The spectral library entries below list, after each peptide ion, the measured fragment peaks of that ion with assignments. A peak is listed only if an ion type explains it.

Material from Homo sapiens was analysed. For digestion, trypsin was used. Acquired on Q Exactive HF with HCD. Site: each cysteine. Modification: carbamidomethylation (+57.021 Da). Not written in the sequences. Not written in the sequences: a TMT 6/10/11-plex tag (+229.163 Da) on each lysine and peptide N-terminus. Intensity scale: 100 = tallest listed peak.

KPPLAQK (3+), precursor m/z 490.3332
230.170  100 whole tag, 882.561  38 y6, 575.372  27 y3, 376.276  22 y1, 587.428  19 b1, 785.508  18 y5, 441.784  15 y6++, 504.334  14 y2, 294.218  14 b1++, 559.433  10 a1
447.813  9 b4++, 688.456  6 y4, 342.744  6 b2++, 379.234  5 int PPLA, 507.293  5 int PPLAQ, 393.258  4 y5++, 483.331  4 b5++, 487.308  4 y2-NH3, 308.197  3 int PPL, 359.249  2 y1-NH3
894.619  2 b4, 282.181  2 int PLA
Confidence in the match: high

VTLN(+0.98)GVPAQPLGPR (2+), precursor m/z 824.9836
230.170  100 whole tag, 991.569  63 y10, 301.244  30 a1, 329.239  28 b1, 658.398  27 b4, 430.286  25 b2, 297.156  16 int PAQ, 715.419  13 b5, 835.479  13 y8, 1106.595  13 y11
312.167  12 y3-NH3, 522.304  12 y5-NH3, 814.487  12 b6, 539.331  10 y5, 543.370  9 b3, 255.145  8 y2-NH3, 1321.727  7 y13 M+1, 786.493  7 a6, 169.097  6 int PA, 175.119  5 y1
1320.725  5 y13, 329.193  5 y3, 515.376  5 a3, 1220.681  5 y12 M+1, 155.082  4 int GP, 412.276  4 b2-H2O, 183.149  4 int PL-CO, 272.172  4 y2, 158.093  4 y1-NH3, 402.291  4 a2
818.454  3 y8-NH3, 1110.638  3 b9, 141.102  3 int PA-CO, 1219.686  3 y12, 1089.574  3 y11-NH3, 525.361  3 b3-H2O, 268.166  3 int VPA, 982.579  3 b8, 211.144  3 int PL, 974.544  2 y10-NH3
394.210  2 int PAQP, 339.202  2 int QPL, 564.315  2 int PAQPLG, 507.293  2 int PAQPL
Confidence in the match: high